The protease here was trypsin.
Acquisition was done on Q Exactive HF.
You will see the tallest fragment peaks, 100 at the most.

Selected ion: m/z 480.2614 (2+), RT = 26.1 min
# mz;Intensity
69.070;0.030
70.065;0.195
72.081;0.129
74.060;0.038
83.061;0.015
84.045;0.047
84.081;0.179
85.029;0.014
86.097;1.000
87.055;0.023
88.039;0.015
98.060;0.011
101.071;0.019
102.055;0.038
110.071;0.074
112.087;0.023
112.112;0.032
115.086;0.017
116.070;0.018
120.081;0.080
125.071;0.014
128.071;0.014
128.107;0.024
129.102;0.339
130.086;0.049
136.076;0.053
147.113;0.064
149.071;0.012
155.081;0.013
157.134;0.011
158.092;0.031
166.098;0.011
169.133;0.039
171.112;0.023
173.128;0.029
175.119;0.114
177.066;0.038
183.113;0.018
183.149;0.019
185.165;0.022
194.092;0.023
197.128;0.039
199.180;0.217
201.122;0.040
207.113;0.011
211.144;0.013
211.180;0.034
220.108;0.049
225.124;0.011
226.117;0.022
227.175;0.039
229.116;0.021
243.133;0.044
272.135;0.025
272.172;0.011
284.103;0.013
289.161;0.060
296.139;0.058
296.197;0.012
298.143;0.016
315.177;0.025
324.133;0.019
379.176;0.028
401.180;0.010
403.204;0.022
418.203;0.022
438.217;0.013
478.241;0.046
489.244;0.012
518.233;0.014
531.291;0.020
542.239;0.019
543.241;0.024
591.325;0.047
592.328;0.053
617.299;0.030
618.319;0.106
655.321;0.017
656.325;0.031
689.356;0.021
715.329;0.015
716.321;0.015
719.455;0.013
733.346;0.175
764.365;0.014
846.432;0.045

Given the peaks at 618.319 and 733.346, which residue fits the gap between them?
Measured gap 115.027 versus residue mass 115.027: a match to aspartate (D).

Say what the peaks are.
84.045 imm E-H2O; 86.097 imm L/I; 87.055 imm N; 88.039 imm D; 102.055 imm E; 112.087 imm R-NH3; 158.092 y1-NH3; 173.128 internal-SI-CO; 175.119 y1; 183.113 internal-SI-H2O; 199.180 a2; 201.122 internal-SI; 225.124 internal-IE-H2O; 227.175 b2; 229.116 internal-LD; 243.133 internal-IE; 272.135 y2-NH3; 289.161 y2; 401.180 y3-NH3; 418.203 y3; 531.291 y4; 618.319 y5; 716.321 y6-NH3; 733.346 y6; 846.432 y7

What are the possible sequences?
ILDSIENR
Probability: 99%

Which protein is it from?
Ribosome biogenesis protein TSR1 (TSR1, Q07381), residues 66 to 73.

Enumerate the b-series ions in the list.
b2.

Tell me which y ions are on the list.
y1, y2, y3, y4, y5, y6 and y7.